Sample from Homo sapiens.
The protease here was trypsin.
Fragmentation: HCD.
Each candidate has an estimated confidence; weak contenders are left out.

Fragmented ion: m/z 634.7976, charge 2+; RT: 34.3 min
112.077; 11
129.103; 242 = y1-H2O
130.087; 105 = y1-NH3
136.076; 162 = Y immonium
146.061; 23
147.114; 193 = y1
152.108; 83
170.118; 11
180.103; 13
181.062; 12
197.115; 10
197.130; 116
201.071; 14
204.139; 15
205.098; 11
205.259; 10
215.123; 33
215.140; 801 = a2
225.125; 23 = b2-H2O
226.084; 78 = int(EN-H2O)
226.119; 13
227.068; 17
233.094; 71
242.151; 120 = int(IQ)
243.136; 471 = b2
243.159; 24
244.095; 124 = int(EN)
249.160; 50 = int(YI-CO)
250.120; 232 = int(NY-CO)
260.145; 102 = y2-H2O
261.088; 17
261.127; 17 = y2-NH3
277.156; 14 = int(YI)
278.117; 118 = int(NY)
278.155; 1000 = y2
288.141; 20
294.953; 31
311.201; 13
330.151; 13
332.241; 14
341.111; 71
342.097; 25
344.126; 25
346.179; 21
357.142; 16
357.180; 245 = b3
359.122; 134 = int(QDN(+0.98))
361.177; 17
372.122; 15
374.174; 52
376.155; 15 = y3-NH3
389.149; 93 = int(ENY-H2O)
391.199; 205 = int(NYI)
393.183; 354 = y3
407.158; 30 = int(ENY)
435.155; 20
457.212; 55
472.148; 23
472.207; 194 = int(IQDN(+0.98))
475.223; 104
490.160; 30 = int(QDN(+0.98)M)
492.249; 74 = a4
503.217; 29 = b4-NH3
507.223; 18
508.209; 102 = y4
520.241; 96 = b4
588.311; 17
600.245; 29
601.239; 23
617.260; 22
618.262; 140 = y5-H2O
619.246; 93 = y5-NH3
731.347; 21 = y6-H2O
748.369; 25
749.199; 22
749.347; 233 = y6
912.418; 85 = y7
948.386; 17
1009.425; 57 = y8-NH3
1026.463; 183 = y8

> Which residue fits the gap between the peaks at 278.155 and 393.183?
The residue mass of asparagine (N) with deamidation is 115.027, which matches the gap of 115.028.

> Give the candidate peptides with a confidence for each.
* LENYIQDN(+0.98)MK, 99%

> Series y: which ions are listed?
y1, y2, y3, y4, y6, y7 and y8.